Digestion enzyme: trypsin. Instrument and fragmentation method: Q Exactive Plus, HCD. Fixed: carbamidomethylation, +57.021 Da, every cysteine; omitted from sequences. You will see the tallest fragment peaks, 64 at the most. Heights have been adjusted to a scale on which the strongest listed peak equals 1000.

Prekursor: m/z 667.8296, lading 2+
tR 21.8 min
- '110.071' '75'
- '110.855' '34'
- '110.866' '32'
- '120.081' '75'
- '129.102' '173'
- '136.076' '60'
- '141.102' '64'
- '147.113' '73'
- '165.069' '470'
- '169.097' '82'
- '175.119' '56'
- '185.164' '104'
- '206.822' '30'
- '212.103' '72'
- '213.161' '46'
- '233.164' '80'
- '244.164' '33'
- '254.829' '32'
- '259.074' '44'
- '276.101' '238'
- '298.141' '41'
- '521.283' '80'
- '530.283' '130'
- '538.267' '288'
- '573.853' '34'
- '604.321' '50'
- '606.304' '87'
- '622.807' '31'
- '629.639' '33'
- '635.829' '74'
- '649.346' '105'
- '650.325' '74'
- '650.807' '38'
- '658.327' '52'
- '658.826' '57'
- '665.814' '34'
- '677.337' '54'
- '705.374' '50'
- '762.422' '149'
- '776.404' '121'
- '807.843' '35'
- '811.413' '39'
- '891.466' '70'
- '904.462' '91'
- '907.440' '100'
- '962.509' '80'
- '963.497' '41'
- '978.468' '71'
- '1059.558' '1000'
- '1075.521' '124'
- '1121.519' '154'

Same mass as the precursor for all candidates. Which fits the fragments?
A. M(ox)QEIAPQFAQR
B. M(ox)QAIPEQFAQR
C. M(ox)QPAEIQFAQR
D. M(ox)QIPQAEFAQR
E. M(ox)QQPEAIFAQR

Answer C: M(ox)QPAEIQFAQR. Count of matched b and y ions: 6 for A, 6 for B, 9 for C, 6 for D and 5 for E.

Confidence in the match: confident, 99%
Annotated peaks: 1059.558 is y9, 276.101 is b2, 762.422 is y6, 530.283 is y9(2+), 649.346 is y5, 962.509 is y8, 521.283 is y4, 120.081 is imm(F), 635.829 is parent-CH4SO(2+), 212.103 is b2-CH4SO, 891.466 is y7, 658.826 is parent-H2O(2+), 175.119 is y1, 259.074 is b2-NH3, 298.141 is internal PAE